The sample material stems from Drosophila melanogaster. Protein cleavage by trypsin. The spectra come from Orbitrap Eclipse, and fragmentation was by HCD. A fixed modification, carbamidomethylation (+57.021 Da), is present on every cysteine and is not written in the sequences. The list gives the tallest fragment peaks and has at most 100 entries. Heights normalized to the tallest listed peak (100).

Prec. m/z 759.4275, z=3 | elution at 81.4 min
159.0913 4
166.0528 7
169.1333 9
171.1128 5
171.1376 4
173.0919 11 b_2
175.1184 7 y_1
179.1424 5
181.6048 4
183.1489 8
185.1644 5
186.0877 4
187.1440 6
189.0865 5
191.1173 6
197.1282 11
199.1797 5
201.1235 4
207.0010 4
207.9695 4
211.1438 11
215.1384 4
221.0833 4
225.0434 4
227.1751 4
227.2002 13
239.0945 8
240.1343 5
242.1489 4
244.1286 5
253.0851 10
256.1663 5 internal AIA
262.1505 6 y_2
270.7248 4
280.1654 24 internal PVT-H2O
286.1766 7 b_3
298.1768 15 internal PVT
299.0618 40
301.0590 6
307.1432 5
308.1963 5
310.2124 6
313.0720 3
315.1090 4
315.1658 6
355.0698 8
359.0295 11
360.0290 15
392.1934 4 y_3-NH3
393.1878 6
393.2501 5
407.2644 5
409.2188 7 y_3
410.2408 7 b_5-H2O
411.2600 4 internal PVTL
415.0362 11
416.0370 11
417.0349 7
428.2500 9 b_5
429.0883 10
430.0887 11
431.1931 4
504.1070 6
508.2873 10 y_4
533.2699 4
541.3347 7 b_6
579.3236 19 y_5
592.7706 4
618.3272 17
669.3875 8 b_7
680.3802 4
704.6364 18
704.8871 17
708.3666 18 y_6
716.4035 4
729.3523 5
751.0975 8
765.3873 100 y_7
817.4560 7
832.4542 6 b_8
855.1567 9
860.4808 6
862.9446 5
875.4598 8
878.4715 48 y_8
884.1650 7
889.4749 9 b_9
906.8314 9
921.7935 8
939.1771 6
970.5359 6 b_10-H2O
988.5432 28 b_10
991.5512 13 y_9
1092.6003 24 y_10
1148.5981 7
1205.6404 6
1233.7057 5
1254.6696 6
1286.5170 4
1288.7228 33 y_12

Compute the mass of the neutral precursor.
It comes to 2275.261 Da, via (m/z − 1.00728) × 3.

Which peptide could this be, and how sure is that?
#1 TAIAALQYGVPVTLIGEAVFSR (very high)

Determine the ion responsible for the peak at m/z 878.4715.
The identity of the m/z 878.4715 peak is y_8: the last 8 residues (IGEAVFSR), charge 1+.

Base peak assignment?
The ion y_7 accounts for m/z 765.3873: the last 7 residues (GEAVFSR), charge 1+.

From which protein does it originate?
6-phosphogluconate dehydrogenase, decarboxylating (Pgd, P41572), residues 265 to 286.

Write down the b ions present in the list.
b2, b3, b5, b6, b7, b8, b9 and b10.